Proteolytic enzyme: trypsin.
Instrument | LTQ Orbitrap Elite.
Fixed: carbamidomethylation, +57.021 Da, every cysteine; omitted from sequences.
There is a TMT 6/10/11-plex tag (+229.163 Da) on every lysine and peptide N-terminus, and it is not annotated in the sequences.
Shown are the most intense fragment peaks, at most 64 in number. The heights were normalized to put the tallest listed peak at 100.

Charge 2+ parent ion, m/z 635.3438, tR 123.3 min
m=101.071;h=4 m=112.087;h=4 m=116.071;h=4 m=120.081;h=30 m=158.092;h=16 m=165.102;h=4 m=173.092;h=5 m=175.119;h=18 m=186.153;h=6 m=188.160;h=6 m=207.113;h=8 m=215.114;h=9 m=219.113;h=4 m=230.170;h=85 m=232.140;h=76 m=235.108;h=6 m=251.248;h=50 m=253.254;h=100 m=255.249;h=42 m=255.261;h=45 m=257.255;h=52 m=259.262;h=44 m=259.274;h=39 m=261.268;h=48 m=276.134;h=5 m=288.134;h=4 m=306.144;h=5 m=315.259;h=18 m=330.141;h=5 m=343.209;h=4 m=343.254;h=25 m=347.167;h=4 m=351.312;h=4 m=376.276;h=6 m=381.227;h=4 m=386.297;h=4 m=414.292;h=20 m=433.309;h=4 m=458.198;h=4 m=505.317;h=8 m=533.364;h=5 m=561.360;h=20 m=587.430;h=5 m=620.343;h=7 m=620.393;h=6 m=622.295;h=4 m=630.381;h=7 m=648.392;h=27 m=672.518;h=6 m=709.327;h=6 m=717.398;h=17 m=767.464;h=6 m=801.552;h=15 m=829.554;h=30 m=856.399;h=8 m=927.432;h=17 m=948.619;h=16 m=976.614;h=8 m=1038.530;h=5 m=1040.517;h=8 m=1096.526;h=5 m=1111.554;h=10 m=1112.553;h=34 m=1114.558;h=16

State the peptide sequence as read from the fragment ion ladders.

Precursor m/z 635.3438 at 2+ works out to 1268.673 Da neutral mass.

y-ion series, C-terminus onward, starting at 19.018 (water plus a proton):
y1 175.119: +156.101 = R
y2 232.140: +57.021 = G
y3 347.167: +115.027 = D
y5 622.295: +275.128 = a gap (could be F + Q, in either order)
y6 709.327: +87.032 = S
y7 856.399: +147.072 = F
y8 927.432: +71.033 = A
Subtract the last y ion from the whole peptide (MH+): 342.25 = L/I with the terminal +229.16

Stepping through the b ions from the N-terminus, beginning from a proton (1.007):
b1 343.254: +342.247 = L/I with the terminal +229.16
b2 414.292: +71.038 = A
b3 561.360: +147.068 = F
b4 648.392: +87.032 = S

So far the sequence reads LAFS[275.128 Da]DGR, with masses in place of the unread parts. L = Leu or Ile.

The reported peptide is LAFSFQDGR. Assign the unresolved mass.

275.128: FQ, 275.127 by calculation
Peptide mass: 1268.672 Da (calculated).

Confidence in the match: 99%
Identified fragments: 175.119 -> y1, 232.140 -> y2, 347.167 -> y3, 622.295 -> y5, 709.327 -> y6, 856.399 -> y7, 927.432 -> y8, 343.254 -> b1, 414.292 -> b2, 561.360 -> b3, 648.392 -> b4, 158.092 -> y1-NH3, 215.114 -> y2-NH3, 330.141 -> y3-NH3, 458.198 -> y4-NH3, 630.381 -> b4-H2O, 315.259 -> a1, 386.297 -> a2, 533.364 -> a3, 620.393 -> a4, 288.134 -> internal-AFS-H2O, 306.144 -> internal-AFS, 101.071 -> immonium Q, 112.087 -> immonium R-NH3, 120.081 -> immonium F, 230.170 -> tag ion